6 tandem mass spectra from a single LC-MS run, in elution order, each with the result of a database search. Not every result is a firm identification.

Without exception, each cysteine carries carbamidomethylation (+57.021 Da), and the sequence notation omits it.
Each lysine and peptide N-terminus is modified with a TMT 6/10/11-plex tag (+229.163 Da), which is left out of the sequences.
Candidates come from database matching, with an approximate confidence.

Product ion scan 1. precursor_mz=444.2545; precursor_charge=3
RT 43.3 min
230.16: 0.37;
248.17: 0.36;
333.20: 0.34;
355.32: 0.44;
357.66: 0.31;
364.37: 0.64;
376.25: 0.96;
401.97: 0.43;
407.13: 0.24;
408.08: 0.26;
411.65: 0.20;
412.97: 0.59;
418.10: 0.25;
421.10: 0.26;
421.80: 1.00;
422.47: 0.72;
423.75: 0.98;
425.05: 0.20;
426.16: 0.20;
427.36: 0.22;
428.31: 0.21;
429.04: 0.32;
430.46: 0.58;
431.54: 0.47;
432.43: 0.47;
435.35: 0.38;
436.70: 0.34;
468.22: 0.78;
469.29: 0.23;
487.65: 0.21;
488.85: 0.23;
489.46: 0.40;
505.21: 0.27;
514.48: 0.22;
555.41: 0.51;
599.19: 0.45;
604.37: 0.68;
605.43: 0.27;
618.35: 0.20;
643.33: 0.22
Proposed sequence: THMQDLK
Match confidence: 55%
Matched peaks:
376.25	y1
489.46	y2
604.37	y3
468.22	b2
599.19	b3
364.37	b4²⁺
421.80	b5²⁺
469.29	b2 iso1
605.43	y3 iso1

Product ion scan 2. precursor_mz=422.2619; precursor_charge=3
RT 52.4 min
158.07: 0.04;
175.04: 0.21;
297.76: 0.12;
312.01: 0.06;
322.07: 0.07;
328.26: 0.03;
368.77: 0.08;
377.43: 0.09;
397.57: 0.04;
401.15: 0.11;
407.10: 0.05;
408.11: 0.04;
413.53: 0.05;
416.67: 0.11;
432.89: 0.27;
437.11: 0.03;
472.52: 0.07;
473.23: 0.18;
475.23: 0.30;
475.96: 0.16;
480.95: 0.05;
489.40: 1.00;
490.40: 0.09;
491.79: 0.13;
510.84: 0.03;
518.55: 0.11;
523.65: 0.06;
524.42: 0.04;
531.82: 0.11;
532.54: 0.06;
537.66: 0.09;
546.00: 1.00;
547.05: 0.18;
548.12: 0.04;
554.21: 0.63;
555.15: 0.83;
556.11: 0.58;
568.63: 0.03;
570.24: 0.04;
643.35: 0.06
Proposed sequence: unassigned

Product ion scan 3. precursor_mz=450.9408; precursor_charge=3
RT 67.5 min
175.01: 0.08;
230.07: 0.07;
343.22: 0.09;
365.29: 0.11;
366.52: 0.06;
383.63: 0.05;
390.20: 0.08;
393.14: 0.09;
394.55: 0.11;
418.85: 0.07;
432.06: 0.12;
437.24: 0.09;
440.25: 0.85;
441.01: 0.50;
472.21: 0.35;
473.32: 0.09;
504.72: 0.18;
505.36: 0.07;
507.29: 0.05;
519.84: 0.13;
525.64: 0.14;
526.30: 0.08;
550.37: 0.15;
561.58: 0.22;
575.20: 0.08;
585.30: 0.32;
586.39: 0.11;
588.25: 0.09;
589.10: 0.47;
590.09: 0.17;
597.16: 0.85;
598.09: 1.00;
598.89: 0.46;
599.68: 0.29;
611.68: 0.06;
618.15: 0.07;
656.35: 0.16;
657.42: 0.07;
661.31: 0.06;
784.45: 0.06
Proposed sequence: unknown

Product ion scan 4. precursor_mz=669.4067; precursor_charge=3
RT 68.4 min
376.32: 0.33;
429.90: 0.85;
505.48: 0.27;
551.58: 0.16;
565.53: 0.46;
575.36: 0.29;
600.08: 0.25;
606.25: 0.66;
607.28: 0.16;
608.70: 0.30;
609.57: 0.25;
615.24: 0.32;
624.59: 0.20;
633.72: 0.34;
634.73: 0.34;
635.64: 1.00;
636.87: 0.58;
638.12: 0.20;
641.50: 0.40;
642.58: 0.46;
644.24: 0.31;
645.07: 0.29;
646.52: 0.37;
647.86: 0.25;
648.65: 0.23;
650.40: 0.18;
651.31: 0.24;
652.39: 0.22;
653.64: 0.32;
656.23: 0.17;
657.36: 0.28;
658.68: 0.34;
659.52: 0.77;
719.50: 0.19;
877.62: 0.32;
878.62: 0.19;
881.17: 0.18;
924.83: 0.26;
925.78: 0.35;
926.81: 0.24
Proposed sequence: VKGDGTISAITEK
Match confidence: 85%
Calculated monoisotopic mass: 2005.2028 Da; Share of listed intensity explained: 30%
Matched peaks:
376.32	y1
505.48	y2
606.25	y3
719.50	y4
877.62	y6
429.90	b4²⁺
565.53	b7²⁺
600.08	b8-H2O²⁺
658.68	a2
607.28	y3 iso1
878.62	y6 iso1

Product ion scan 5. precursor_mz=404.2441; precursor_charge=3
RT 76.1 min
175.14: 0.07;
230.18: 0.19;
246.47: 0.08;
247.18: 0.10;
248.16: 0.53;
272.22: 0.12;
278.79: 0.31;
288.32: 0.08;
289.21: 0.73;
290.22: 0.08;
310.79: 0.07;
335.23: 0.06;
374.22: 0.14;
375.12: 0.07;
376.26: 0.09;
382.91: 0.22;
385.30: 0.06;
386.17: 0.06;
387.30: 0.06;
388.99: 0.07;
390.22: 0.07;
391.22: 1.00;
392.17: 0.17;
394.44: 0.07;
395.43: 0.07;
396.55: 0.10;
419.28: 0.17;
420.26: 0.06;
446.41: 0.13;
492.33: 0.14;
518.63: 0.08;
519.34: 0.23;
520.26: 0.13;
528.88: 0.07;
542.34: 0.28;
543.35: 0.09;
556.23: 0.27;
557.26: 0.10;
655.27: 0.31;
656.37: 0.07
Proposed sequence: LAQIHFPR
Match confidence: 50%
Matched peaks:
175.14	y1
272.22	y2
419.28	y3
556.23	y4
278.79	y4²⁺
335.23	y5²⁺
542.34	b3
655.27	b4
420.26	y3 iso1
543.35	b3 iso1
557.26	y4 iso1
656.37	b4 iso1

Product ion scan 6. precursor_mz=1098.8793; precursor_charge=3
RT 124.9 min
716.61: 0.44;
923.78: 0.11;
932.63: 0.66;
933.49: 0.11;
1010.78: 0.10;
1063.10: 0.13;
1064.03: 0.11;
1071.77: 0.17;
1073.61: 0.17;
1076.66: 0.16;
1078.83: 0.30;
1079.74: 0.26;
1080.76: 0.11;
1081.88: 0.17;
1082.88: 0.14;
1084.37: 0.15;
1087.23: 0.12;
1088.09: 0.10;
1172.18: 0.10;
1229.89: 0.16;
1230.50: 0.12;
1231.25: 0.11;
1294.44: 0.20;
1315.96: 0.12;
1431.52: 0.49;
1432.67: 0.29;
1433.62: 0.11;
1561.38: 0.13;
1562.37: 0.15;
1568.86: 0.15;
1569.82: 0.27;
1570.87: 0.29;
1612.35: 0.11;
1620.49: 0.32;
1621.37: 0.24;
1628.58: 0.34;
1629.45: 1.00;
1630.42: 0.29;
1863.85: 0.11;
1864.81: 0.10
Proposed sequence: none found

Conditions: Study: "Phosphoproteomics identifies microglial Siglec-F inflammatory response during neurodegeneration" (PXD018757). Sample origin: Mus musculus. Sample conditions: method: TMT labelled, phosphopeptide enrichment, LC-MS/MS. Cleaved with trypsin. Tandem mass spectra were obtained by CID. The fragment scans are low resolution (about ±0.5 m/z).